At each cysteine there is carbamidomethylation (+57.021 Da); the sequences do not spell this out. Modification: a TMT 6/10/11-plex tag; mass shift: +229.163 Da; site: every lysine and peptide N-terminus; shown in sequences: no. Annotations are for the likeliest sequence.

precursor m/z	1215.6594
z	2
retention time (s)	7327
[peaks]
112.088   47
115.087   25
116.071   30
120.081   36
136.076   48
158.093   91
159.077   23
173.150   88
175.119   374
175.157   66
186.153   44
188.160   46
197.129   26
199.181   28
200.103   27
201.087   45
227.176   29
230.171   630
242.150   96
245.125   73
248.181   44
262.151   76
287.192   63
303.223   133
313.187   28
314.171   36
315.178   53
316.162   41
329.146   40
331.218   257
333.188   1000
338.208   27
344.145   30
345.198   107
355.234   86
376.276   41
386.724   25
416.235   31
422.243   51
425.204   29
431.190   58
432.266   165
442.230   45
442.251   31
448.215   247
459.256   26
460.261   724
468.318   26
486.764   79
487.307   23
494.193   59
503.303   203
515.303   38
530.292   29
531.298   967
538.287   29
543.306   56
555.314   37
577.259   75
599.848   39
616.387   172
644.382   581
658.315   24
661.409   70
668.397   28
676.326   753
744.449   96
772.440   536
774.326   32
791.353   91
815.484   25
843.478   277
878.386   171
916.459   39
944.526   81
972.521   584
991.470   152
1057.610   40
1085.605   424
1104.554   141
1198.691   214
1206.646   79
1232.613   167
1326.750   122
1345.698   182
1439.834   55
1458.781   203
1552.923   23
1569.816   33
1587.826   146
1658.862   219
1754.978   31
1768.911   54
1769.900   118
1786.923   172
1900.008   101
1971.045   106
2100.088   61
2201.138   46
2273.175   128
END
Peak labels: y_1 = 175.119 | y_2 = 262.151 | y_3 = 333.188 | y_4 = 448.215 | y_5 = 577.259 | y_6 = 676.326 | y_7 = 791.353 | y_8 = 878.386 | y_9 = 991.470 | y_10 = 1104.554 | y_11 = 1232.613 | y_12 = 1345.698 | y_13 = 1458.781 | y_14 = 1587.826 | y_15 = 1658.862 | y_16 = 1786.923 | y_17 = 1900.008 | y_18 = 1971.045 | y_19 = 2100.088 | b_1 = 331.218 | b_2 = 460.261 | b_3 = 531.298 | b_4 = 644.382 | b_5 = 772.440 | b_6 = 843.478 | b_7 = 972.521 | b_8 = 1085.605 | b_9 = 1198.691 | b_10 = 1326.750 | b_11 = 1439.834 | b_12 = 1552.923 | b_14 = 1754.978 | y_1-17 = 158.093 | y_2-17 = 245.125 | y_3-18 = 315.178 | y_3-17 = 316.162 | y_4-17 = 431.190 | y_6-18 = 658.315 | y_7-17 = 774.326 | y_14-18 = 1569.816 | y_16-18 = 1768.911 | y_16-17 = 1769.900 | b_2-18 = 442.251 | a_1 = 303.223 | a_2 = 432.266 | a_3 = 503.303 | a_4 = 616.387 | a_5 = 744.449 | a_6 = 815.484 | a_7 = 944.526 | a_8 = 1057.610 | p-18^2+ = 1206.646 | AS internal = 159.077 | LI-28 internal = 199.181 | QA internal = 200.103 | EA internal = 201.087 | LI internal = 227.176 | IQ internal = 242.150 | AIQ internal = 313.187 | EAI internal = 314.171 | QAE internal = 329.146 | DVE internal = 344.145 | LIQ internal = 355.234 | EAIQ internal = 442.230 | LIQL internal = 468.318 | immonium R-17 = 112.088 | intact tag = 230.171
First choice: TEAIQAELIQLLSDVEDASR
Confidence: 99%
Molecular formula: C101[13C]4H177N26[15N]O38; Monoisotopic mass: 2429.2852 Da; Precursor mass error: +7.8 ppm; Bonds covered: 19 of 19; Measured neutral mass: 2429.304 Da; Order taken from the database: none

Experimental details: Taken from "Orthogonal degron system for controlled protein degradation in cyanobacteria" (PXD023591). The material is from Synechococcus elongatus PCC 7942 = FACHB-805. The study installs and optimizes an orthogonal degron system for inducible, controlled protein degradation in the cyanobacterium Synechococcus elongatus PCC 7942. Proteome-wide effects were assessed by TMT-labelled quantitative proteomics comparing uninduced cultures with cultures induced for 2 h and 4 h, three replicates each, all multiplexed in one run. Sample conditions: strain: PCC 7942; method: TMT labelling, nanoLC-MS/MS Q Exactive HF-X, HCD DDA; mixed conditions: uninduced, 2 h induced, 4 h induced degron system (3 replicates each). The protease used was trypsin.